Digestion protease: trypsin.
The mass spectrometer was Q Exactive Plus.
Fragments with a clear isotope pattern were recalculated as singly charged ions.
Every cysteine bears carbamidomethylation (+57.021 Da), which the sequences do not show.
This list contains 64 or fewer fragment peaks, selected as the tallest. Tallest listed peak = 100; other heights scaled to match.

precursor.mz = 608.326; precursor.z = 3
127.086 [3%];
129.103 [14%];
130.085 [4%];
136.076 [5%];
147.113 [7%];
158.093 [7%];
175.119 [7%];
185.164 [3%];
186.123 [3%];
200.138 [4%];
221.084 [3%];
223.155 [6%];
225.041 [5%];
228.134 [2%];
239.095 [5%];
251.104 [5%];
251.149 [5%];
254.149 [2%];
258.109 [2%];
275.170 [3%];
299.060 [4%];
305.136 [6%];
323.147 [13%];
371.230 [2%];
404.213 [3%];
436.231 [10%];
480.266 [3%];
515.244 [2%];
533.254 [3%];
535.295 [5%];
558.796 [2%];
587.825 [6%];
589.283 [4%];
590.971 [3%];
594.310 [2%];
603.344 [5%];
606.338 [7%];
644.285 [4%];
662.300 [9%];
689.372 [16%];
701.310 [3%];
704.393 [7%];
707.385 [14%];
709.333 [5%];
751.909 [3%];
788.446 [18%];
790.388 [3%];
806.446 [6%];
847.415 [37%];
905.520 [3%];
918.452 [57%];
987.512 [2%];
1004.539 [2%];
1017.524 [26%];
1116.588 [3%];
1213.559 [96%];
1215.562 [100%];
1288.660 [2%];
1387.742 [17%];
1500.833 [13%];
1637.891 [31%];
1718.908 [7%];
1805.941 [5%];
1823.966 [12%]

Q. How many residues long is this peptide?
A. Number of residues: 18.

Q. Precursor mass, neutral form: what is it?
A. 1821.956 Da, i.e. (m/z − 1.00728) × 3.

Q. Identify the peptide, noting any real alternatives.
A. NAHIVATVVAGKEEEGAK (prob. 99%)

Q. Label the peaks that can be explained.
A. {"y1-H2O": 129.103, "y1-NH3": 130.085, "y1": 147.113, "a2": 158.093, "int(GK)": 186.123, "y2-H2O": 200.138, "int(HI-CO)": 223.155, "int(VAG)": 228.134, "int(HI)": 251.149, "int(EGA)": 258.109, "y3": 275.170, "b3-H2O": 305.136, "b3": 323.147, "int(VATV)": 371.230, "y4": 404.213, "b4": 436.231, "b10-NH3 2+": 480.266, "y5-H2O": 515.244, "y5": 533.254, "b5": 535.295, "y11 2+": 558.796, "b6": 606.338, "y6-H2O": 644.285, "y6": 662.300, "b7-H2O": 689.372, "b7": 707.385, "b8-H2O": 788.446, "y7": 790.388, "b8": 806.446, "y8": 847.415, "b9": 905.520, "y9": 918.452, "y10": 1017.524, "y11": 1116.588, "y13": 1288.660, "y14": 1387.742, "y15": 1500.833, "y16": 1637.891}

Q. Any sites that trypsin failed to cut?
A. The enzyme failed to cut after K12, giving a count of 1.

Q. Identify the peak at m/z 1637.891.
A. m/z 1637.891, ion y16, the last 16 residues (HIVATVVAGKEEEGAK), charge 1+.

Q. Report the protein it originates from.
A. RNA-binding transcriptional accessory protein (HWQ14_06735, A0A7H8UKL7), residues 187 to 204.

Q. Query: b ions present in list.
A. b3, b4, b5, b6, b7, b8 and b9.